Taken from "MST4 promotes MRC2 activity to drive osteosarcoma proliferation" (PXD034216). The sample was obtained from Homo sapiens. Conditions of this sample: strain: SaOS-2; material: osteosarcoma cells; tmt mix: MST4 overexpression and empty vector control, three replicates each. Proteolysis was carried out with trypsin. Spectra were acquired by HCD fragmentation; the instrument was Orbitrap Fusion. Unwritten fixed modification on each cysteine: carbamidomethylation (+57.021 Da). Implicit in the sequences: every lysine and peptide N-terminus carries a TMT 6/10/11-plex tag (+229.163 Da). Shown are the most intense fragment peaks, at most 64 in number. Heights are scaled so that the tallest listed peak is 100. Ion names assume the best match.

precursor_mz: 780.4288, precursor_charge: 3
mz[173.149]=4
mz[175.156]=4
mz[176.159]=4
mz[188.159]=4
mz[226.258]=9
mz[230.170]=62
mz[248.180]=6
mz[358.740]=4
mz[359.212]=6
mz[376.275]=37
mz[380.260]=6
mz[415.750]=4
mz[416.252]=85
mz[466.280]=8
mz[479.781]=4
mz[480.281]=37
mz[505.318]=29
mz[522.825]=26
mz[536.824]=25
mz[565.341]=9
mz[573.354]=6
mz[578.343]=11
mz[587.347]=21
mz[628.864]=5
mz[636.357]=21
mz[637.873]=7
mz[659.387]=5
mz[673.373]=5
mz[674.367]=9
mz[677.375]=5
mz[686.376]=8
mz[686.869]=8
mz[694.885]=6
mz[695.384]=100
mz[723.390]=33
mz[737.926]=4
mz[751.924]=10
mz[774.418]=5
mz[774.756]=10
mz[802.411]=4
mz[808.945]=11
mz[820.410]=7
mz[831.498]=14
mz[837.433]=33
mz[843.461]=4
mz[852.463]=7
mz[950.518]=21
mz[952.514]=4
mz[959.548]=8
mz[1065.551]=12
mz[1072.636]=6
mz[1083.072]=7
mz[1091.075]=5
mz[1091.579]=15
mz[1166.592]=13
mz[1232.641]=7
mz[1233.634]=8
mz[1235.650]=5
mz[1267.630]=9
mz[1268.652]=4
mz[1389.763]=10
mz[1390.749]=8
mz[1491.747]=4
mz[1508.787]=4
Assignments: intact tag at 230.170; b2++ at 358.740; b1 at 359.212; y1 at 376.275; b3++ at 416.252; b4++ at 480.281; y2 at 505.318; b5++ at 536.824; b6-H2O++ at 578.343; b6++ at 587.347; b7-H2O++ at 628.864; y3 at 636.357; b7++ at 637.873; b8-H2O++ at 686.376; b8-NH3++ at 686.869; b8++ at 695.384; y4 at 723.390; b9++ at 751.924; parent-H2O+++ at 774.418; parent-NH3+++ at 774.756; b10++ at 808.945; y5-NH3 at 820.410; b3 at 831.498; y5 at 837.433; b11-H2O++ at 843.461; b11++ at 852.463; y6 at 950.518; b4 at 959.548; y7 at 1065.551; b5 at 1072.636; y8 at 1166.592; y9 at 1267.630; b8 at 1389.763; y11-NH3 at 1491.747; y11 at 1508.787
Best hit: EKDQLTTDLNSMEK
Conf.: 99%
Modifications: only the fixed ones | Precursor mass error: -0.6 ppm | Share of listed intensity explained: 78% | Bonds covered: 13 of 13 | Order not shown by the fragments: none